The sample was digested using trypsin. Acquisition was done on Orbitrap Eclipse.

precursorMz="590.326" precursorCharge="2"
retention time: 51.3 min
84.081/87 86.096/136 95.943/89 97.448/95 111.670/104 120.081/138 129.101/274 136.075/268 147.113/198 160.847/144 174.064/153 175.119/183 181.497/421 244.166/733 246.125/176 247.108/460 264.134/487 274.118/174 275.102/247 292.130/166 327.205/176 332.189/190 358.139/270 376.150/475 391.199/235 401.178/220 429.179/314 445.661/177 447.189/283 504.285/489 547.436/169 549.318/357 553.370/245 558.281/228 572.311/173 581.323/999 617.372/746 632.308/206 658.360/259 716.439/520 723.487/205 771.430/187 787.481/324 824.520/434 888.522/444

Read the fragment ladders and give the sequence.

The precursor appears at m/z 590.326 with charge 2+; its neutral mass is 1178.637 Da.

y ladder (C-terminus first), start = water + proton (19.018):
y1 147.113: +128.095 = K
y2 244.166: +97.053 = P
y3 391.199: +147.033 = M(+15.99)
y4 504.285: +113.086 = L/I
y5 617.372: +113.087 = L/I
y6 716.439: +99.067 = V
y7 787.481: +71.042 = A
y8 888.522: +101.041 = T
Subtract the last y ion from the whole peptide (MH+): 291.12 = a gap that could be Q + Y

From these steps alone: [291.12 Da]TAVLLM[+15.9949]PK. Leu and Ile weigh the same, so both are written L.

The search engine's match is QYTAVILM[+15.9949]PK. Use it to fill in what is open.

QY weighs 291.122, for the gap of 291.12.
Total: 1178.637 Da calculated, 1178.637 Da from the precursor.

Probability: 0.99
Matched peaks:
- 84.081: immonium K-NH3
- 86.096: immonium L/I
- 129.101: y(1)-H2O
- 136.075: immonium Y
- 147.113: y(1)
- 244.166: y(2)
- 264.134: a(2)
- 274.118: b(2)-H2O
- 275.102: b(2)-NH3
- 292.130: b(2)
- 327.205: y(3)-CH4SO
- 376.150: b(3)-NH3
- 391.199: y(3)
- 447.189: b(4)-NH3
- 504.285: y(4)
- 553.370: y(5)-CH4SO
- 581.323: p-H2O++
- 617.372: y(5)
- 658.360: b(6)-H2O
- 716.439: y(6)
- 787.481: y(7)
- 824.520: y(8)-CH4SO
- 888.522: y(8)